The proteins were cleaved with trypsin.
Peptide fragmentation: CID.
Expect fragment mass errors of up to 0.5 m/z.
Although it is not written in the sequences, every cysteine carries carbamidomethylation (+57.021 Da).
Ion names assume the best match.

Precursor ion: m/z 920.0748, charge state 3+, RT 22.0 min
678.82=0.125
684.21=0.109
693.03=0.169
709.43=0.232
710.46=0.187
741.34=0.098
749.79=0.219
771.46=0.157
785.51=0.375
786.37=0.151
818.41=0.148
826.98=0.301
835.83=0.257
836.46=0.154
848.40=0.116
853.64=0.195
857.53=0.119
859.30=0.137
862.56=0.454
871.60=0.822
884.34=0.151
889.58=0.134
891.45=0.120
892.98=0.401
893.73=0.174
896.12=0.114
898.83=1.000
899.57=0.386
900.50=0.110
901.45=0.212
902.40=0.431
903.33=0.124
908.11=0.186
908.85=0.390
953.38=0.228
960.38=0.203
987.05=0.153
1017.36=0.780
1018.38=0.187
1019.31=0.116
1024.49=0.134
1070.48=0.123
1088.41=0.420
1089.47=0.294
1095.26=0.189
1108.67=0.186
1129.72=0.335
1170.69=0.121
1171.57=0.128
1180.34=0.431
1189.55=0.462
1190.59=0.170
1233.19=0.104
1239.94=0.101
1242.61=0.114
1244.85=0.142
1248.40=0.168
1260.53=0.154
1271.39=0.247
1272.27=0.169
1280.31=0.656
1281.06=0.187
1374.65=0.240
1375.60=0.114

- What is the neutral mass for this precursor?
  2757.203 Da, i.e. (m/z − 1.00728) × 3.

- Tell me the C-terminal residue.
  That is lysine (K).

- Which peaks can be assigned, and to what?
  859.30	y6
960.38	y7 +T
1017.36	y8 +G
1088.41	y9 +A
1189.55	y10 +T
1260.53	y11 +A
1374.65	y12 +N
987.05	y17(2+)
1129.72	y20(2+) +GEV
1180.34	y21(2+) +T
1244.85	y22(2+) +E
1280.31	y23(2+) +A
1108.67	b11
693.03	b13(2+) +YL
749.79	b14(2+) +N
785.51	b15(2+) +A
835.83	b16(2+) +T
1095.26	b21(2+)
1233.19	b23(2+) +EM(+15.99)
826.98	b16-18(2+)
862.56	b17-18(2+)
871.60	b17(2+) or b24(3+)
1018.38	y8 iso1
1089.47	y9 iso1
1190.59	y10 iso1
1375.60	y12 iso1

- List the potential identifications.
  AQAETGEVKGHYLNATAGTCEEM(+15.99)M(+15.99)K, 99%